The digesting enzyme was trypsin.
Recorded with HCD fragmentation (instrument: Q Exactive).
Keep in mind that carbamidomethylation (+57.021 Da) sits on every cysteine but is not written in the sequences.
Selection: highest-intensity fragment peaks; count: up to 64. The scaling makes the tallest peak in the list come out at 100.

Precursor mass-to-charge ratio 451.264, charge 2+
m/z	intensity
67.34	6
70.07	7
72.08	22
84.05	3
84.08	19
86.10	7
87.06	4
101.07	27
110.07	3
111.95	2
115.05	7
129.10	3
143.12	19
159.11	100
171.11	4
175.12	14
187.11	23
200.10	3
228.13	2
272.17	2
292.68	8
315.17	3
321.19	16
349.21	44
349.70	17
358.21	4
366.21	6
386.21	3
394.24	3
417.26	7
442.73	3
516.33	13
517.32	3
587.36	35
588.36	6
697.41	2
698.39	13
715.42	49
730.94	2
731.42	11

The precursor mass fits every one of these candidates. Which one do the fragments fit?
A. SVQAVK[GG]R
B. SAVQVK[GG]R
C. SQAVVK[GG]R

Choose A, SVQAVK[GG]R. Number of matched b and y ions: 9 for A, 4 for B and 4 for C.

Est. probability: 99%
Marked peaks:
175.12  y1
417.26  y2
516.33  y3
587.36  y4
715.42  y5
358.21  y5++
187.11  b2
315.17  b3
386.21  b4
698.39  y5-NH3
349.70  y5-NH3++
159.11  a2
143.12  int(AV-CO)
171.11  int(AV)
200.10  int(QA)
228.13  int(VQ)
72.08  V immonium
84.05  Q-NH3 immonium
101.07  Q immonium